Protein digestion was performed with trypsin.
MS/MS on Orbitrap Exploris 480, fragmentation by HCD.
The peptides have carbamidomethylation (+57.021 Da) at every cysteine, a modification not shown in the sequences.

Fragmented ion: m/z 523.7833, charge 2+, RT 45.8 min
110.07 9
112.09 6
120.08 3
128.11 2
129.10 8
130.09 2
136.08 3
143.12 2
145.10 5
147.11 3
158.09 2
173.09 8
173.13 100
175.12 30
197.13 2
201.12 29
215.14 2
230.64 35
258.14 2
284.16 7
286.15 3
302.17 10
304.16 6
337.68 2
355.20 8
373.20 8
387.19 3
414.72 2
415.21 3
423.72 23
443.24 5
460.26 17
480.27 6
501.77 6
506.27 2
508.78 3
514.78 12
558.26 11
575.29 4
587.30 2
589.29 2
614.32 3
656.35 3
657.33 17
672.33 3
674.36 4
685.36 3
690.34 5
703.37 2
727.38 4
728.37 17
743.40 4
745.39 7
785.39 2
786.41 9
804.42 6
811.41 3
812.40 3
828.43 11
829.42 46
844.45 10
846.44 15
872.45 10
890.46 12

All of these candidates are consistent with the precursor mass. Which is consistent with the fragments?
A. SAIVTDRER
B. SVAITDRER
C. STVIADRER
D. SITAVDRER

D. The matched b and y ions number 8 for A, 9 for B, 8 for C and 16 for D.

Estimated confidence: 0.99
Matched peaks: 175.12 y1, 304.16 y2, 460.26 y3, 575.29 y4, 674.36 y5, 337.68 y5^2, 745.39 y6, 846.44 y7, 423.72 y7^2, 480.27 y8^2, 201.12 b2, 302.17 b3, 373.20 b4, 587.30 b6, 743.40 b7, 872.45 b8, 158.09 y1-17, 286.15 y2-18, 443.24 y3-17, 558.26 y4-17, 656.35 y5-18, 657.33 y5-17, 727.38 y6-18, 728.37 y6-17, 828.43 y7-18, 829.42 y7-17, 414.72 y7-18^2, 415.21 y7-17^2, 284.16 b3-18, 355.20 b4-18, 173.13 a2, 844.45 a8, 514.78 precursor-18^2, 145.10 internal TA-28, 173.09 internal TA, 197.13 internal IT-18, 215.14 internal IT, 387.19 internal TAVD, 112.09 Imm-R-17